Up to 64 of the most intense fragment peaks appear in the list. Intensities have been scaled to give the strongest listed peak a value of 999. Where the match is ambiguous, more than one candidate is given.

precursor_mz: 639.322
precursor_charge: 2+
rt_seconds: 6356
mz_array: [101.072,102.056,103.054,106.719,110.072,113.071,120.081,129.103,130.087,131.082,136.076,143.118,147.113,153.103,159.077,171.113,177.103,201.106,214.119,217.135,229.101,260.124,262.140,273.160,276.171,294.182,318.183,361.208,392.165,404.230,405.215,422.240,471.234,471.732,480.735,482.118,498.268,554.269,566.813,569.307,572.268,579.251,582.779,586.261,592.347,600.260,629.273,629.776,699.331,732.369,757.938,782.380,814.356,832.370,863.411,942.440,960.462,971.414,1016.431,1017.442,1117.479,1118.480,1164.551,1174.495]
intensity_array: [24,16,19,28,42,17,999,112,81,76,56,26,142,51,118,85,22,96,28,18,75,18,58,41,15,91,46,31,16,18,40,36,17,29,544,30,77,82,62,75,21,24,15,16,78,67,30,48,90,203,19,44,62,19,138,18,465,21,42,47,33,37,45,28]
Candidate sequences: {"LGFPMYAHVDK": "99%"}
Modifications: none
Theoretical neutral mass: 1276.6274 Da
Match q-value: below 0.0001
Taxon: Mus musculus
Peak annotations: imm H 110.072; imm F 120.081; y1-H2O 129.103; y1-NH3 130.087; imm Y 136.076; a2 143.118; y1 147.113; b2-H2O 153.103; b2 171.113; int(PM-CO) 201.106; int(PM) 229.101; y2 262.140; b3 318.183; y3 361.208; int(PMY) 392.165; int(YAHV) 471.234; y8-H2O++ 471.732; y8++ 480.735; y4 498.268; y9++ 554.269; y5 569.307; y10++ 582.779; int(PMYAH) 600.260; int(PMYAHV) 699.331; y6 732.369; y7 863.411; y8 960.462; y10 1164.551

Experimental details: Species of origin: Mus musculus. The protease used was trypsin. The spectra come from Q Exactive, and fragmentation was by HCD.